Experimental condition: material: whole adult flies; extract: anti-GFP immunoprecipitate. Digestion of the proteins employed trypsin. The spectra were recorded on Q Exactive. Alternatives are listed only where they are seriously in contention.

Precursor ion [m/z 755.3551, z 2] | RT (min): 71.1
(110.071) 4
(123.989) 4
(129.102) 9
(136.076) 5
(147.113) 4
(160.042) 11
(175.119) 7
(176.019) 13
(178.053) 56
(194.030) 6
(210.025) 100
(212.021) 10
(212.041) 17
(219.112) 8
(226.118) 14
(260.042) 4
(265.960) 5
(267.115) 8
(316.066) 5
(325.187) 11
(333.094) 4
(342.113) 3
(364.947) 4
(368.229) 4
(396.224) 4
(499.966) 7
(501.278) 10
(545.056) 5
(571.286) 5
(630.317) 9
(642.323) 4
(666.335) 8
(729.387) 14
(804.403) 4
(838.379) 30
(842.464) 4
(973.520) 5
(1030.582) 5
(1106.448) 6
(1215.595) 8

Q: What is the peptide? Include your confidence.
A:
1. YMGDSNIVEPTQR (confidence 0.99)

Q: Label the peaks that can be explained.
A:
| m/z | ion |
|---|---|
| 729.387 | y6+ |
| 501.278 | y4+ |
| 630.317 | y5+ |
| 267.115 | a2+ |
| 1215.595 | y11+ |
| 175.119 | y1+ |
| 136.076 | imm(Y) |
| 571.286 | y10-NH3++ |
| 842.464 | y7+ |

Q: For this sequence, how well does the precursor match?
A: The mass error is +1.8 ppm, as the calculated m/z is 755.3537.

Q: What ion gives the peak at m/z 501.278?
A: The identity of the m/z 501.278 peak is y4+: the last 4 residues (PTQR), charge 1+.